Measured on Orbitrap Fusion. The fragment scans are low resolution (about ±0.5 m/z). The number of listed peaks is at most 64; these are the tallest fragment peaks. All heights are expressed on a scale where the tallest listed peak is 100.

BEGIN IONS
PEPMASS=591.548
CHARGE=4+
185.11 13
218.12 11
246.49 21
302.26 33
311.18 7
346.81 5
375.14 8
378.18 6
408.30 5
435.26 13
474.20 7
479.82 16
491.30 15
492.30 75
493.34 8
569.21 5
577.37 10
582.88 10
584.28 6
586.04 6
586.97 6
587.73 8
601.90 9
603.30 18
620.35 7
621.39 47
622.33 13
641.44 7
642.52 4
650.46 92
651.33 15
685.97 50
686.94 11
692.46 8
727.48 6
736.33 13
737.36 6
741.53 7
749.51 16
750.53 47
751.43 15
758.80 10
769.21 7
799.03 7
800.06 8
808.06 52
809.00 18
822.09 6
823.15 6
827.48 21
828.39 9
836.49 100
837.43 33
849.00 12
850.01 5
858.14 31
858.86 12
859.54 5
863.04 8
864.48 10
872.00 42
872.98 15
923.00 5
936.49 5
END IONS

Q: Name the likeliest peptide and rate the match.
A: {"R(+10.01)LQQQQR(+10.01)PEDAEDGAEGGGK(+8.01)R(+10.01)": "near certain, 99%"}

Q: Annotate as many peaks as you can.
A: 185.11 y1; 378.18 y3; 435.26 y4; 218.12 y4(2+); 492.30 y5; 621.39 y6; 311.18 y6(2+); 692.46 y7; 346.81 y7(2+); 749.51 y8; 864.48 y9; 408.30 b3; 479.82 b7(2+); 650.46 b10(2+); 685.97 b11(2+); 750.53 b12(2+); 808.06 b13(2+); 836.49 b14(2+); 872.00 b15(2+); 936.49 b16(2+); 603.30 y6-H2O; 641.44 b10-H2O(2+); 799.03 b13-H2O(2+); 827.48 b14-H2O(2+); 863.04 b15-H2O(2+); 493.34 y5 isotope; 622.33 y6 isotope